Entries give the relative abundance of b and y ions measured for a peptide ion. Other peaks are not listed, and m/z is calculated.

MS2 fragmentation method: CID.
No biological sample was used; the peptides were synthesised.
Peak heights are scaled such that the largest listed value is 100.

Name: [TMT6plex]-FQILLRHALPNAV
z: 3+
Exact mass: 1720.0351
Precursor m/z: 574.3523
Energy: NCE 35
#m/z (Th)  RelativeIntensity  ion
400.219  20  y4
500.829  3  b6++
513.303  4  y5
604.877  21  b8++
618.381  1  b3
661.419  100  b9++
709.945  1  b10++
766.967  18  b11++
802.485  10  b12++

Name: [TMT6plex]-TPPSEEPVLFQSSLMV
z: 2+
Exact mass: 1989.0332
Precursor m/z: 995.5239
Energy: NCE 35
#m/z (Th)  RelativeIntensity  ion
331.218  38  b1
525.323  3  b3
536.275  21  y5
664.333  100  y6
741.398  14  b5
811.402  69  y7
870.441  90  b6
924.486  52  y8
967.493  21  b7
1066.562  59  b8
1120.607  38  y10
1179.646  86  b9
1249.650  3  y11
1326.714  48  b10
1454.773  17  b11
1628.837  10  b13
1659.830  52  y15
1741.921  7  b14

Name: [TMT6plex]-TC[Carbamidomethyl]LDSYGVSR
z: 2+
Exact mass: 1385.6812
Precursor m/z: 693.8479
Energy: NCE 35
#m/z (Th)  RelativeIntensity  ion
262.151  1  y2
331.218  5  b1
418.241  3  y4
491.249  7  b2
581.304  4  y5
604.333  7  b3
668.336  100  y6
719.360  86  b4
783.363  7  y7
806.392  9  b5
896.447  6  y8
969.455  6  b6
1026.476  15  b7
1056.478  11  y9
1125.545  10  b8
1212.577  8  b9

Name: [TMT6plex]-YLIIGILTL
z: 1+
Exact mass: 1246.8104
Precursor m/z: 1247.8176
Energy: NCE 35
#m/z (Th)  RelativeIntensity  ion
393.234  4  b1
506.318  14  b2
619.402  30  b3
732.486  33  b4
789.507  55  b5
902.591  94  b6
1015.675  82  b7
1116.723  100  b8

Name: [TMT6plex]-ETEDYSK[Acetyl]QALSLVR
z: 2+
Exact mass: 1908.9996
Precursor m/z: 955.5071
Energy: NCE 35
#m/z (Th)  RelativeIntensity  ion
359.213  17  b1
393.745  1  y7++
460.260  9  b2
474.303  15  y4
522.314  1  y9++
587.388  8  y5
589.303  18  b3
603.846  3  y10++
658.425  12  y6
661.359  7  y11++
662.317  26  b9++
704.330  100  b4
718.859  3  b10++
725.880  2  y12++
762.375  4  b11++
776.404  2  y13++
786.483  9  y7
818.917  2  b12++
867.393  22  b5
868.451  24  b13++
1043.621  11  y9
1124.531  8  b7
1206.684  45  y10
1252.589  9  b8
1321.711  9  y11
1323.627  19  b9
1436.711  7  b10
1450.754  2  y12
1523.743  2  b11
1551.801  4  y13
1735.895  4  b13

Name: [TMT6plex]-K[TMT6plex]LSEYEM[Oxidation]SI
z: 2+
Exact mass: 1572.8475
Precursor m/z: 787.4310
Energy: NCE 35
#m/z (Th)  RelativeIntensity  ion
458.797  15  b4++
540.329  10  b5++
587.428  10  b1
604.850  100  b6++
678.368  80  b7++
700.512  10  b2
721.884  55  b8++
916.587  20  b4
1079.650  10  b5
1208.693  15  b6